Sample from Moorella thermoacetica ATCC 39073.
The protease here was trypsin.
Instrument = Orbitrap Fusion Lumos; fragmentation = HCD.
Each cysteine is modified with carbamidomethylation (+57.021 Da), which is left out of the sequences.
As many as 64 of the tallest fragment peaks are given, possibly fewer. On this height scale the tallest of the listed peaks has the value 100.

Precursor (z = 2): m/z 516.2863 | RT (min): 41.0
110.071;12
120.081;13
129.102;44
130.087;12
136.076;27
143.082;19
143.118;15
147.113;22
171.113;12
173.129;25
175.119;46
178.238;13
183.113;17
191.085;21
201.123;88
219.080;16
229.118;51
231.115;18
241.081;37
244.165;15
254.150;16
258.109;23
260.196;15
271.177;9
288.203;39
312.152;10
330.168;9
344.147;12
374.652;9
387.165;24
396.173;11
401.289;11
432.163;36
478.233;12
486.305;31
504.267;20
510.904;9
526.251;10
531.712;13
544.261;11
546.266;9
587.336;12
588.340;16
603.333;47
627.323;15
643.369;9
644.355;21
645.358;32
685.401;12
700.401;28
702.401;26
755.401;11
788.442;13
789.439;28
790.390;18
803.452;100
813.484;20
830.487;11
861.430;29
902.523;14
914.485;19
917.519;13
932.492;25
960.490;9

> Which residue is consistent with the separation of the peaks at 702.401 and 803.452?
The spacing comes out at 101.051. That corresponds to threonine (T), residue mass 101.048.

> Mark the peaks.
129.102: y1-18
130.087: y1-17
147.113: y1
201.123: a2
229.118: b2
260.196: y2
312.152: b3-18
330.168: b3
344.147: int VDE
504.267: y4
603.333: y5
702.401: y6
803.452: y7
914.485: y8-18
932.492: y8

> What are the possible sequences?
* VETVVDEIK - 99%

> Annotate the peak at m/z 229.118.
The identity of the m/z 229.118 peak is b2: the first 2 residues (VE), charge 1+.

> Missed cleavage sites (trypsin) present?
It has none.

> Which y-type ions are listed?
y1, y2, y4, y5, y6, y7 and y8.

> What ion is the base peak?
Identity of m/z 803.452: y7 - the last 7 residues (TVVDEIK), charge 1+.